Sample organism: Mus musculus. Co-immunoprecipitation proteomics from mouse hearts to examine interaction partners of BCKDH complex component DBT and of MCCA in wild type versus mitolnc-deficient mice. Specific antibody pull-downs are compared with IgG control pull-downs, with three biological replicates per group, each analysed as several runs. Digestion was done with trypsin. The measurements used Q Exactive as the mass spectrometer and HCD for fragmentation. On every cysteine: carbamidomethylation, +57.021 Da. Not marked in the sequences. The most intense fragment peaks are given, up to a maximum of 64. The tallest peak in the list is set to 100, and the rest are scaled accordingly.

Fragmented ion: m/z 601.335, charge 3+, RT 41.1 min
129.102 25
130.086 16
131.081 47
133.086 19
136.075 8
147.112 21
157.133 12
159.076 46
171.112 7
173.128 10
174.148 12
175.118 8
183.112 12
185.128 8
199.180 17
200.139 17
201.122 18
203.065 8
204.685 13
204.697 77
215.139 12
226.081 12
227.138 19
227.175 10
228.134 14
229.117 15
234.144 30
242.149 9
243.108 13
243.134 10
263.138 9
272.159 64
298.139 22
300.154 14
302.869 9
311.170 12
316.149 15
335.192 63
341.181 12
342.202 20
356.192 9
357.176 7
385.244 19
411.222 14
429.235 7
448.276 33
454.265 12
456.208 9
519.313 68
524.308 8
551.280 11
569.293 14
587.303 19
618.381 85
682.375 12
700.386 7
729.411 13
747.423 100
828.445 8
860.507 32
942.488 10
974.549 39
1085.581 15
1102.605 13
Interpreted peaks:
y1-H2O: 129.102
y1-NH3: 130.086
a2: 131.081
y1: 147.112
int. AL-CO: 157.133
b2: 159.076
int. VA: 171.112
int. SI-CO: 173.128
int. SI-H2O: 183.112
int. AL: 185.128
int. LL-CO: 199.180
int. NL-CO: 200.139
int. SI: 201.122
int. DS: 203.065
int. LT: 215.139
int. LL: 227.175
int. NL: 228.134
int. LD: 229.117
y2: 234.144
int. IQ: 242.149
int. QN: 243.108
int. LQ[Deamidated]: 243.134
b3: 272.159
int. LDS-H2O: 298.139
int. Q[Deamidated]VA: 300.154
int. LDS: 316.149
y3: 335.192
int. LLD: 342.202
int. IQN: 356.192
int. NLQ[Deamidated]: 357.176
b4: 385.244
int. LLDS: 429.235
y4: 448.276
y5: 519.313
b6-H2O: 569.293
b6: 587.303
y6: 618.381
b7-H2O: 682.375
b7: 700.386
y7-H2O: 729.411
y7: 747.423
b8: 828.445
y8: 860.507
b9: 942.488
y9: 974.549
y10-NH3: 1085.581
y10: 1102.605
Candidate sequences:
- SALLDSIQNLQ[Deamidated]VALTSK (high, 99%)
Chemical formula: C78H136N20O28